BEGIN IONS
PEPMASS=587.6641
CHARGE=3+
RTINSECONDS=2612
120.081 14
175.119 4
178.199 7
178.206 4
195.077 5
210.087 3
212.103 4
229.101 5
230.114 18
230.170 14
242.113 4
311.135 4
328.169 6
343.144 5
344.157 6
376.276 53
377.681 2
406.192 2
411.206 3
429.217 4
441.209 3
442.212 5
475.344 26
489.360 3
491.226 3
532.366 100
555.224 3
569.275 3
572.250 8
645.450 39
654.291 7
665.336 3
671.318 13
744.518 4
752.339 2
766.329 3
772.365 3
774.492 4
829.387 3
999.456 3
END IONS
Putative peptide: TQNPMVTGTSVLGVK[+229.1629] (confidence 99%)
Elemental formula: C73[13C]4H134N19[15N]O24S | Calculated mass: 1759.9705 Da | Precursor error: -0.0 ppm | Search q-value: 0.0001 | Source protein: Proteasome subunit beta type-4 (Psmb4, P99026) | Residues: 46-60 | Organism: Mus musculus | Measured neutral mass: 1759.970 Da | Order not shown by the fragments: T1-Q2, T9-S10
Fragment annotation: 376.28 [y1] | 475.34 [y2] | 532.37 [y3] | 645.45 [y4] | 744.52 [y5] | 230.11 [b2] | 344.16 [b3] | 441.21 [b4] | 572.25 [b5] | 671.32 [b6] | 772.37 [b7] | 829.39 [b8] | 212.10 [b2-H2O] | 555.22 [b5-NH3] | 654.29 [b6-NH3] | 999.46 [b10-H2O] | 229.10 [int PM] | 328.17 [int PMV] | 343.14 [int NPM] | 429.22 [int PMVT] | 442.21 [int NPMV] | 230.17 [whole tag]

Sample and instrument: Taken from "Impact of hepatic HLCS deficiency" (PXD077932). organism=Mus musculus. Sample conditions: run type: fraction series; material: liver; genotype: Hlcs floxed; time: 24 h fasted; tmt mix: eGFP-injected control and iCre-injected Hlcs liver knockout; fraction: 2. Enzyme: trypsin. Instrument: Orbitrap Fusion Lumos, HCD.